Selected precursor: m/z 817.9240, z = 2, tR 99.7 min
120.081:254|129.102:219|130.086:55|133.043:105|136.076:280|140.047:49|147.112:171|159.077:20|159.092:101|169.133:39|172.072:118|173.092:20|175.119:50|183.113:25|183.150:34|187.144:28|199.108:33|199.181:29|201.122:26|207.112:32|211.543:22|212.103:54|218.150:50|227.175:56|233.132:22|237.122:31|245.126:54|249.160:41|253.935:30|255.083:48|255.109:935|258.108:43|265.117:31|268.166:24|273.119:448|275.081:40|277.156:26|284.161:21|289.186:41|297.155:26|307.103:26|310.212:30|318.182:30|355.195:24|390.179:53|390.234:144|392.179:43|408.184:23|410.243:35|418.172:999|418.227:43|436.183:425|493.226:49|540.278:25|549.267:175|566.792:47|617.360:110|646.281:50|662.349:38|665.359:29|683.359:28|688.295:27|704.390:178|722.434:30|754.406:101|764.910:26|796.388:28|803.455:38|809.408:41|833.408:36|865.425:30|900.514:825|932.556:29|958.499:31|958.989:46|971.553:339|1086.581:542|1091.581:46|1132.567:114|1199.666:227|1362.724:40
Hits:
  [Carbamyl]-GATYLDAPVSGGITAAK (confidence 0.90)
Modifications: carbamylation on the N-terminus
Molecular formula: C71H115N19O25
Calculated monoisotopic mass: 1633.8312 Da
Mass error: +1.4 ppm
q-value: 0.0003
Protein match: 3-hydroxyisobutyrate dehydrogenase (NEMVEDRAFT_v1g178116, A7RHX8)
Species: Nematostella vectensis
Peaks accounted for: b4-H2O 418.17, b3-H2O 255.11, y10 900.51, y12 1086.58, b3 273.12, b4 436.18, y11 971.55, Y immonium 136.08, y13 1199.67, y1-H2O 129.10, y8 704.39, b5 549.27, y1 147.11, y4 390.23, b2 172.07, y7 617.36, y1-NH3 130.09, a3 245.13, y2 218.15, b6-H2O 646.28, internal TYLD 493.23, internal YLD 392.18, internal YL-CO 249.16, y3 289.19, prec-NH3^2 809.41, y14 1362.72, y9 803.46, internal TY 265.12, internal TY-CO 237.12, internal YL 277.16, y2-NH3 201.12, internal APV 268.17, internal APVS 355.20, internal PVS 284.16, internal AT 173.09

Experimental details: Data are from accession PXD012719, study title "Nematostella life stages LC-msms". The sample was taken from Nematostella vectensis. Protease for the digest: trypsin. For these measurements the instrument was Q Exactive and fragmentation was done by HCD.